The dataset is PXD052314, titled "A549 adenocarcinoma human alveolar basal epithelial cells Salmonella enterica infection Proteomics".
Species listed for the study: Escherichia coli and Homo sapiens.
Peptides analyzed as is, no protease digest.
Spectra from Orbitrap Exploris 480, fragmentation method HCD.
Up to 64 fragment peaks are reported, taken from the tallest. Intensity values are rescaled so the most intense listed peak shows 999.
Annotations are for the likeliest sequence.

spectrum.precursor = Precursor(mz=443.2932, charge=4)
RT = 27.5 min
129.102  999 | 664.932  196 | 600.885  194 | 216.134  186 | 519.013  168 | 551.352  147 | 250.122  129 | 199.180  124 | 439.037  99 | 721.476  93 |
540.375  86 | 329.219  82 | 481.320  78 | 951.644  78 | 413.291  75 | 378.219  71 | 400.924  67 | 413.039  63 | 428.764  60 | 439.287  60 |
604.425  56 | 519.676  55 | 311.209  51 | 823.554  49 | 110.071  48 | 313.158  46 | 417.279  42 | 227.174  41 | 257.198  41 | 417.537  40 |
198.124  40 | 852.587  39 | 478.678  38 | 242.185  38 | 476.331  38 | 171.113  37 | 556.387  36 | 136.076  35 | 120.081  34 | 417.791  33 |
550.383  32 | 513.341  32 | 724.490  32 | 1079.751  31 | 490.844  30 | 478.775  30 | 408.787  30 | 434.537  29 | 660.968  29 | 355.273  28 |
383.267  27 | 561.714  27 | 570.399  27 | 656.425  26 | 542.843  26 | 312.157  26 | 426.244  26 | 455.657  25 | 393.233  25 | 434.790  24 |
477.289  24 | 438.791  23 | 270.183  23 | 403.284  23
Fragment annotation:
250.122: y2 +KC
378.219: y3 +K
477.289: y4 +V
551.352: y9++
600.885: y10++ +V
400.924: y10+++
664.932: y11++ +K
721.476: y12++ +L
481.320: y12+++
519.013: y13+++ +I
561.714: y14+++ +K
216.134: b2 +SK
329.219: b3 +I
570.399: b5 +LK
550.383: b14+++
542.843: y9-NH3++
656.425: y11-NH3++
198.124: b2-H2O
311.209: b3-H2O
383.267: b7-NH3++
438.791: parent-H2O++++
439.037: parent-NH3++++
355.273: internal-KIL
439.287: parent-NH3++++ M+1
Best match: SKILKVIRKNLVKKC (0.50) / SKILKVIRKNIVKKC (0.50)
I/L variants: identical fragment masses.
Neutral mass: 1769.144 Da